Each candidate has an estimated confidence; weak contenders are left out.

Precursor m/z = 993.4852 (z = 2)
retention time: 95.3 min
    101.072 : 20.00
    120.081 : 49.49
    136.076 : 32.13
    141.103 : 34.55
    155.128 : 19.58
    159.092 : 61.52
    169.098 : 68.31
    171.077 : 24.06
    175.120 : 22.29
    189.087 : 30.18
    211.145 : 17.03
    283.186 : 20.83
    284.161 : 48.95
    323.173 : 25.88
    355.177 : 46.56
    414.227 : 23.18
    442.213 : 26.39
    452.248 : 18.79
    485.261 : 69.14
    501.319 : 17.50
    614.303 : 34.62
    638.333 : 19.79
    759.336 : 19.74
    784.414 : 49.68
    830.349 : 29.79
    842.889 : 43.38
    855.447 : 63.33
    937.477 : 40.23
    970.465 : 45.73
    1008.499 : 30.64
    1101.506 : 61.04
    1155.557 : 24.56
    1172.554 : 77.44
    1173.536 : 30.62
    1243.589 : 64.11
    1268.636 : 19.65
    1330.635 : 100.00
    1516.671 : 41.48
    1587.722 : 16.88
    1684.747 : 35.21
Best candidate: TSLPAWSAAMDAGLEAMQK(+8.01) (almost certain)
PTMs: a heavy SILAC label on K19; Elemental formula: C79[13C]6H136N20[15N]2O28S2; Precursor error: +4.1 ppm; Backbone bonds with an ion: 15 of 18; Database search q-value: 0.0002; Protein match: Triokinase/FMN cyclase (TKFC, Q3LXA3); Protein positions: 466-484; Taxon: Homo sapiens; Observed mass: 1984.956 Da; Residues whose order the peaks leave open: T1-S2, A5-W6, G13-L14
Peak identities:
mz,ion
101.072,imm Q
141.103,internal PA-CO
155.128,y1
159.092,imm W
169.098,internal PA
171.077,b2-H2O
189.087,b2
211.145,internal LP
283.186,y2
284.161,b3-H2O
355.177,internal PAW
414.227,y3
452.248,b5-H2O
485.261,y4
614.303,y5
638.333,b6-H2O
784.414,y7
842.889,y16 2+
855.447,y8
970.465,y9
1101.506,y10
1172.554,y11
1243.589,y12
1330.635,y13
1587.722,y15

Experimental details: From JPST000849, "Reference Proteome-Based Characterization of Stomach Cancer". Derived from Homo sapiens. Experimental condition: strain: SNU-16; material: cells; health: stomach cancer; fraction: fraction 6. Proteolysis: trypsin. MS2 spectra: HCD, acquired on Q Exactive.